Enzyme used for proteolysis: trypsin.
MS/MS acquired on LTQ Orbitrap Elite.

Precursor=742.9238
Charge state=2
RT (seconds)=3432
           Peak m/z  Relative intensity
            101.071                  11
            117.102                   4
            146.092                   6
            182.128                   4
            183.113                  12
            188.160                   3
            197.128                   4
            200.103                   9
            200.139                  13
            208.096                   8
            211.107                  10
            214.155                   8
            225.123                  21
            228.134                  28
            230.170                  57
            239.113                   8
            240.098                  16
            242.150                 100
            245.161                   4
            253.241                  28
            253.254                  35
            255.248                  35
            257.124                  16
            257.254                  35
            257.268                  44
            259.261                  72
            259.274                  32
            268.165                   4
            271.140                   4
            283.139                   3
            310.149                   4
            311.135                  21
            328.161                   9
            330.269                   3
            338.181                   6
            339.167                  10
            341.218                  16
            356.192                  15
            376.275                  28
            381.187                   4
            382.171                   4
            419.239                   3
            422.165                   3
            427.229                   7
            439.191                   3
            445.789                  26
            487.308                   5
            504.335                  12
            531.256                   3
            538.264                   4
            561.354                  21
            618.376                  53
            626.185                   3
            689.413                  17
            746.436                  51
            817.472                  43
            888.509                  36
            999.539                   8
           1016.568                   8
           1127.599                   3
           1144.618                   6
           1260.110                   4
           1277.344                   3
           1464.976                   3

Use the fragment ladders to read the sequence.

Precursor (2+) at m/z 742.9238: neutral mass 1483.833 Da.

y series, C-terminal end first, starting from the mass of water plus a proton (19.018):
y1 376.275: +357.257 = K(+229.16)
y2 504.335: +128.060 = Q
y3 561.354: +57.019 = G
y4 618.376: +57.022 = G
y5 689.413: +71.037 = A
y6 746.436: +57.023 = G
y7 817.472: +71.036 = A
y8 888.509: +71.037 = A
y9 1016.568: +128.059 = Q
y10 1144.618: +128.050 = Q
Mass difference, last y ion to MH+: 340.22 = an unread stretch

b ions in order from the N-terminus, measured from a proton (1.007):
b2 242.150: +241.143 = tentatively L/I + Q, order unknown
b3 341.218: +99.068 = V

These singly charged ions give only part of the sequence: <241.143>VQQAAGAGGQK[+229.1629].

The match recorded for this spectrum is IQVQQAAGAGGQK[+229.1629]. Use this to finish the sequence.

IQ weighs 241.143, for the gap of 241.143.
Peptide mass: 1483.831 Da (calculated).

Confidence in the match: almost certain
Annotated peaks:
mz,ion
242.150,b2
230.170,cleaved tag
618.376,y4
746.436,y6
817.472,y7
888.509,y8
228.134,internal-QV
376.275,y1
561.354,y3
225.123,b2-NH3
689.413,y5
341.218,b3
257.124,internal-QQ
356.192,internal-QVQ
200.139,internal-QV-CO
504.335,y2
101.071,immonium Q
328.161,internal-QQA
200.103,internal-QA
1016.568,y9
999.539,y9-NH3
214.155,a2
427.229,internal-VQQA
1144.618,y10
487.308,y2-NH3
271.140,internal-QAA
1127.599,y10-NH3